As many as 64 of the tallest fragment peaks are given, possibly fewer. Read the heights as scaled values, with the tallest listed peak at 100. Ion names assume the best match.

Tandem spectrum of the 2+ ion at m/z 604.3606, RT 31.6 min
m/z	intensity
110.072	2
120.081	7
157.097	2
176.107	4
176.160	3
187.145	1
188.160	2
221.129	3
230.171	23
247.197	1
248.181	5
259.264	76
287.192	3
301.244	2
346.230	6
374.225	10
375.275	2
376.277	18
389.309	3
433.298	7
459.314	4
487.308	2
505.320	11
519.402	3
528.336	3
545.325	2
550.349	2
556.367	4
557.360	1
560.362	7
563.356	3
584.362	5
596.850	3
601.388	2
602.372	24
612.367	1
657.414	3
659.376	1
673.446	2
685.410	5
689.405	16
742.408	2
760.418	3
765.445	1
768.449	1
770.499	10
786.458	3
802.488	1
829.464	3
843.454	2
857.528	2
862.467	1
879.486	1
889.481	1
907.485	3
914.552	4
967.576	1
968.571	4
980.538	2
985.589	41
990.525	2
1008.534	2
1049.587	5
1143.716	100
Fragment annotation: 376.28 = y1 | 287.19 = b1 | 374.23 = b2 | 584.36 = b4 | 685.41 = b5 | 459.31 = y2-CH4SO | 560.36 = y3-CH4SO | 673.45 = y4-CH4SO | 770.50 = y5-CH4SO | 857.53 = y6-CH4SO | 768.45 = b6-CH4SO | 346.23 = a2 | 556.37 = a4 | 657.41 = a5 | 230.17 = whole tag
Suggested sequence: [TMT6plex]-GSPITM[Oxidation]K[TMT6plex] [0.90]
Modified residues: a TMT 6/10/11-plex tag on the N-terminus, oxidation on M6 and a TMT 6/10/11-plex tag on K7 | Calculated monoisotopic mass: 1206.7048 Da | Bond coverage: 5 of 6 | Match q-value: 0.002 | From protein: Stage V sporulation protein AE (spoVAEA, P40870) | Species: Bacillus subtilis | Observed mass: 1206.707 Da

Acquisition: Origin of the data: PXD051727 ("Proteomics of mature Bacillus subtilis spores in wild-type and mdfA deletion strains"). The sample was sourced from Bacillus subtilis PY79. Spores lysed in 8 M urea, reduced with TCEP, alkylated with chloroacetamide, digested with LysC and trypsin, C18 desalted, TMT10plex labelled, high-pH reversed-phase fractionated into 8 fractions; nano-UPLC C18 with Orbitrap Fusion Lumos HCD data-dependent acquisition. Sample details: strain: PY79; material: mature spores; extract: high pH reversed-phase peptide fraction; fraction: 5. The enzyme used for digestion was trypsin.